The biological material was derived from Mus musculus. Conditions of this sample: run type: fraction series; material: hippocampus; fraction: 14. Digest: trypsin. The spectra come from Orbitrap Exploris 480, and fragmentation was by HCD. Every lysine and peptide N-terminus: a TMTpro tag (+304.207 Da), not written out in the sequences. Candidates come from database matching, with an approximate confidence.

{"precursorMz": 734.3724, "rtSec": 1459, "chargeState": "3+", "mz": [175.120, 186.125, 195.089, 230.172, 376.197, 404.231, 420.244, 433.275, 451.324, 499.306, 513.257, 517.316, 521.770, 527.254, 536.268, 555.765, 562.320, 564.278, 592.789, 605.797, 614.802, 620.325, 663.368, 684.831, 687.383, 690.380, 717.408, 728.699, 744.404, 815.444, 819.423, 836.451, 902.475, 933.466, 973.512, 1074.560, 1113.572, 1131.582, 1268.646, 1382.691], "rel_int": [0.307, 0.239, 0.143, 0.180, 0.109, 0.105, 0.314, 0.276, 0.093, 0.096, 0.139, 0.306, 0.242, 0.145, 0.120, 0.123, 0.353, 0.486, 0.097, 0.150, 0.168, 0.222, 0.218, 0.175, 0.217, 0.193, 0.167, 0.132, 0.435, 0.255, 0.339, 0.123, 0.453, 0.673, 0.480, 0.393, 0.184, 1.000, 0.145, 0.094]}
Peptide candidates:
1. QEQENHGTASAGPTLSNR [very strong, 99%]
Mods: only the fixed ones
Mass error: +7.3 ppm
Bond coverage: 14 of 17
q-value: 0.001
Order taken from the database: P13-L15, S16-N17
Interpreted peaks: [(175.120, "y1"), (376.197, "y3"), (687.383, "y6"), (744.404, "y7"), (815.444, "y8"), (902.475, "y9"), (973.512, "y10"), (1074.560, "y11"), (1131.582, "y12"), (1268.646, "y13"), (1382.691, "y14"), (433.275, "b1"), (562.320, "b2"), (690.380, "b3"), (819.423, "b4"), (933.466, "b5"), (564.278, "b7++"), (614.802, "b8++"), (1113.572, "y12-H2O"), (527.254, "b6-NH3++"), (555.765, "b7-NH3++"), (605.797, "b8-H2O++"), (684.831, "b10-H2O++"), (728.699, "parent-NH3+++"), (195.089, "int. HG")]